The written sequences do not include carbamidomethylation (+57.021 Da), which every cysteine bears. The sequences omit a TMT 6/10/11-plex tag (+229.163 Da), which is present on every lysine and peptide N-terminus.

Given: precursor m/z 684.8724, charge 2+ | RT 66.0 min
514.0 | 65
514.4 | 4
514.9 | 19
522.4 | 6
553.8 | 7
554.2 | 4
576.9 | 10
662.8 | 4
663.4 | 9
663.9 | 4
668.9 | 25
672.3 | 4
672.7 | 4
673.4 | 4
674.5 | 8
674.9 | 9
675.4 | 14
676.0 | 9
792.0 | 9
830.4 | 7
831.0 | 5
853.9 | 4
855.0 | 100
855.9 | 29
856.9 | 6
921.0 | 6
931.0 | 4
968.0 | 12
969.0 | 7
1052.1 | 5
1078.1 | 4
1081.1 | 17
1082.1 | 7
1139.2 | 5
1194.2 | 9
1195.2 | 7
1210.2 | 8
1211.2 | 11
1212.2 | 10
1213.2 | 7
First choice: SMEYDILIR
Reliability: 0.98
Also possible: none close
Modified residues: only the fixed ones
Molecular formula: C58[13C]4H102N13[15N]O18S
From protein: Laminin subunit beta-1 (LAMB1, P07942)
Location: 607-615
Organism: Homo sapiens
Precursor neutral mass: 1367.730 Da
Peptide ends: one end was not made by the enzyme
Order not shown by the fragments: Y4-D5
Annotated peaks: 514.0 is y4, 792.0 is y6, 921.0 is y7, 1052.1 is y8, 576.9 is b3, 855.0 is b5, 968.0 is b6, 1081.1 is b7, 1194.2 is b8, 675.4 is precursor-H2O^2, 855.9 is b5 M+1, 969.0 is b6 M+1, 1082.1 is b7 M+1, 1195.2 is b8 M+1

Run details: The sample was obtained from Homo sapiens. Lens capsule and aqueous humor from cataract surgery patients with exfoliation syndrome or exfoliation glaucoma were compared with cataract controls using TMT proteomics. The aim was to define the composition of exfoliation material and find biomarkers. Sample details: material: lens capsule; fraction: 23% acetonitrile elution step. Protease for the digest: trypsin. Spectra from Orbitrap Fusion, fragmentation method CID. Fragments were measured at unit resolution, so match them within 0.5 m/z.